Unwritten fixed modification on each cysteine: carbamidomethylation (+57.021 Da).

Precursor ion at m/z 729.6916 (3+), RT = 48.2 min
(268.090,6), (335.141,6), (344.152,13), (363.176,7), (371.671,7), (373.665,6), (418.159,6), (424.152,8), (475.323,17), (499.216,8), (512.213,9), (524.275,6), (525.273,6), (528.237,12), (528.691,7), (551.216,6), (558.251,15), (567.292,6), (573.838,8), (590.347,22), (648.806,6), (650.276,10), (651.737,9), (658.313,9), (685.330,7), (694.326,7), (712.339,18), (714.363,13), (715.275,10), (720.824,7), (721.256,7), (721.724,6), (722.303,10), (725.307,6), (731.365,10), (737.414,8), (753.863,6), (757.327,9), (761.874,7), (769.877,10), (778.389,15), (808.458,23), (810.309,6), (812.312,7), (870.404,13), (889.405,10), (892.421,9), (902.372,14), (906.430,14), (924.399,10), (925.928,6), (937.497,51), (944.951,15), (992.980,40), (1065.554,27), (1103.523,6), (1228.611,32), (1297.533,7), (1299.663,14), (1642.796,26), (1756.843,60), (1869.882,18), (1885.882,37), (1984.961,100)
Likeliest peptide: TTVENSQQAYQEAFDISKK
Certainty: 0.99
Theoretical neutral mass: 2186.0491 Da
Precursor error: +1.7 ppm
Bonds covered: 14 of 18
Order taken from the database: I16-K19
Assignments:
475.323 → y4
524.275 → y9-H2O^2
528.237 → b5-NH3
590.347 → y5
714.363 → y12^2
737.414 → y6
769.877 → y13-NH3^2
778.389 → y13^2
808.458 → y7
870.404 → b8-H2O
937.497 → y8
992.980 → y17^2
1065.554 → y9
1228.611 → y10
1299.663 → y11
1642.796 → y14
1756.843 → y15
1885.882 → y16
1984.961 → y17

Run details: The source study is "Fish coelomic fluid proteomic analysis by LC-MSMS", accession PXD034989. The proteins underwent trypsin digestion. The instrument was timsTOF Pro.